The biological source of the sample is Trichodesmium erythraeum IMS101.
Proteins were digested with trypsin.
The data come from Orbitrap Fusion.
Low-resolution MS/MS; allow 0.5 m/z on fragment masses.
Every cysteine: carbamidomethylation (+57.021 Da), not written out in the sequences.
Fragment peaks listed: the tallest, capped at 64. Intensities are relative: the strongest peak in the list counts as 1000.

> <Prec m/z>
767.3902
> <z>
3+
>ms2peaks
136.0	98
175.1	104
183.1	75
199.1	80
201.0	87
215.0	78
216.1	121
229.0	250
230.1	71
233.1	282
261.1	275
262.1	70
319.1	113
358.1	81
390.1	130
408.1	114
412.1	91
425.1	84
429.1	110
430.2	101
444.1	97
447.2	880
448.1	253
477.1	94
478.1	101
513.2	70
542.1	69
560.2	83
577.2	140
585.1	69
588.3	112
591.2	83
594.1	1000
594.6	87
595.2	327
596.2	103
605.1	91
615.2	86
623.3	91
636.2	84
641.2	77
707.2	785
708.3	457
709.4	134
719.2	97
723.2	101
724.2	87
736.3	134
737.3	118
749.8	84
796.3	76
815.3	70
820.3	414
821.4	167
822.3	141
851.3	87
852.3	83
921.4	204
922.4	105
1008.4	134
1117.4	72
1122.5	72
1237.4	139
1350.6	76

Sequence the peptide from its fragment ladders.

Taking the precursor at m/z 767.3902 with its charge of 3+, we get a neutral mass of 2299.149 Da.

y series from the C-terminal end, starting value H2O + H+ (19.018):
y1 175.1: +156.1 = R
y2 262.1: +87.0 = S
y3 319.1: +57.0 = G
y4 390.1: +71.0 = A
y5 447.2: +57.1 = G
y6 594.1: +146.9 = F
y7 707.2: +113.1 = L/I
y8 820.3: +113.1 = L/I
y9 921.4: +101.1 = T
y10 1008.4: +87.0 = S
y11 1122.5: +114.1 = N
y12 1237.4: +114.9 = D
y13 1350.6: +113.2 = L/I
What remains between the final y ion and the whole peptide (MH+)? 949.6 = a gap, left open

b ions: N-terminus first, starting mass one proton (1.007):
b2 229.0: +228.0 = a gap consistent with D + L/I, or E + V, or M + P, or N + N
b4 425.1: +196.1 = a gap consistent with P + V
b5 588.3: +163.2 = Y

From b 588.3, y 1350.6 and the neutral mass: 362.3 = a gap, left open

What the steps support is [228.0][196.1]Y[362.3]LDNSTLLFGAGSR; they leave the rest open. Any L could be I.

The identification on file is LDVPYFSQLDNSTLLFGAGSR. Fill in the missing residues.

LD accounts for the 228.0 gap (calc. 228.111).
VP accounts for the 196.1 gap (calc. 196.121).
FSQ accounts for the 362.3 gap (calc. 362.159).
Its calculated mass is 2299.148 Da, and the precursor gives 2299.149.

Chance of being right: 0.99
Peaks accounted for: immonium Y at 136.0, y1 at 175.1, a2 at 201.0, y5-H2O 2+ at 215.0, b2 at 229.0, y2 at 262.1, y3 at 319.1, y4 at 390.1, b4 at 425.1, y5-H2O at 429.1, y5 at 447.2, y5 isotope at 448.1, a5 at 560.2, y6-NH3 at 577.2, b5 at 588.3, y6 at 594.1, y7 at 707.2, y7 isotope at 708.3, y8 at 820.3, y8 isotope at 821.4, y9 at 921.4, y9 isotope at 922.4, y10 at 1008.4, y11 at 1122.5, y12 at 1237.4, y13 at 1350.6